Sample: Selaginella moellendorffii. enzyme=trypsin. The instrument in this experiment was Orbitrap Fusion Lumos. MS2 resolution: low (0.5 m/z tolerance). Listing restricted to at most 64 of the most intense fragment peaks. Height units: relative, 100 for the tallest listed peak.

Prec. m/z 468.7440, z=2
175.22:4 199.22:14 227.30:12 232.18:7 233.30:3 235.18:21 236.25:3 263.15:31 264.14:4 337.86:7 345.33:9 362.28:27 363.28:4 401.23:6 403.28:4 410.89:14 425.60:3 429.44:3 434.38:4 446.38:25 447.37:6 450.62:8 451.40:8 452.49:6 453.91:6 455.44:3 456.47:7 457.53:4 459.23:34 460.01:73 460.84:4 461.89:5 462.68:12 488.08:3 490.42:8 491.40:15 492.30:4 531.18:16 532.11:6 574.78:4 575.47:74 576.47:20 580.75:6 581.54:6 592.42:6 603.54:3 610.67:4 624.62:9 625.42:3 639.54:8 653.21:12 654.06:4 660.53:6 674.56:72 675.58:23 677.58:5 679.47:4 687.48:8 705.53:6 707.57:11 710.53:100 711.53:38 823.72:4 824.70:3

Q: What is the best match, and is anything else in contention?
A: DFVETIGR, 0.99

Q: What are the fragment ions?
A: y1 +R at 175.22, y2 +G at 232.18, y3 +I at 345.33, y4 +T at 446.38, y5 +E at 575.47, y6 +V at 674.56, b2 +DF at 263.15, b3 +V at 362.28, b4 +E at 491.40, b5 +T at 592.42, b6 +I at 705.53, y4-NH3 at 429.44, b6-H2O at 687.48, a2 at 235.18, precursor-H2O++ at 460.01, b3 13C at 363.28, y4 13C at 447.37, b4 13C at 492.30, y5 13C at 576.47, y6 13C at 675.58